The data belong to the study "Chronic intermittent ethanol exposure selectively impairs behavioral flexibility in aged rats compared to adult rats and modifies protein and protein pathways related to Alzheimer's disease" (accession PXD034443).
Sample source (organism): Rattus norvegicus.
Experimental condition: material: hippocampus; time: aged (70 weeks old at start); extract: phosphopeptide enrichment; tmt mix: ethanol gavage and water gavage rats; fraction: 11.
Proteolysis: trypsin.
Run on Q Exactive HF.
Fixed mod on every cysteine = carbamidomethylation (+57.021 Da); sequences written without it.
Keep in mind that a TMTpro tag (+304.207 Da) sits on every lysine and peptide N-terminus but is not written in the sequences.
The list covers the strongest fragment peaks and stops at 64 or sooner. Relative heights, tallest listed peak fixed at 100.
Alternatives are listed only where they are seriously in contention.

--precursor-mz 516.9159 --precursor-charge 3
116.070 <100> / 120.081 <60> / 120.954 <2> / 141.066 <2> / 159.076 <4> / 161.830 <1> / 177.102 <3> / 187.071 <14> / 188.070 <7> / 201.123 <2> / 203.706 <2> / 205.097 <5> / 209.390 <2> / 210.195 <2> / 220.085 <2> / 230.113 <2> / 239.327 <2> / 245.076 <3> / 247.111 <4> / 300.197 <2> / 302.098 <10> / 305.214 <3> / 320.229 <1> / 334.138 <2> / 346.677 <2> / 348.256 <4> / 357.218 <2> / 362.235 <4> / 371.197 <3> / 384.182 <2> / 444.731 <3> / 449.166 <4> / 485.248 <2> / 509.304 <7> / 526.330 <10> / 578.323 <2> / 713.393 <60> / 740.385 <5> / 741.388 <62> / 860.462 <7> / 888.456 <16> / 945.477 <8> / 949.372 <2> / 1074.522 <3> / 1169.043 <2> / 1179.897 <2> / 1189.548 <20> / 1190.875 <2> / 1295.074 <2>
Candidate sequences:
1) GFS[Dehydrated]YFGEDLMP: fairly high
Calculated monoisotopic mass: 1547.7291 Da; Mass error: -2.1 ppm; Intensity explained: 85%; Bonds covered: 10 of 10; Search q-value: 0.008; Organism: Rattus norvegicus; Neutral mass: 1547.726 Da
Marked peaks: {"y1+": 116.070, "y2+": 247.111, "b1+": 362.235, "b2+": 509.304, "b3+": 578.323, "b4+": 741.388, "b5+": 888.456, "b6+": 945.477, "b7+": 1074.522, "b8+": 1189.548, "a4+": 713.393, "a5+": 860.462, "internal GE-CO": 159.076, "internal FG-CO": 177.102, "internal GE": 187.071, "internal FG": 205.097, "internal ED": 245.076, "internal GED": 302.098, "internal FGE": 334.138, "internal FGED": 449.166, "imm(F)": 120.081, "cleaved tag": 305.214}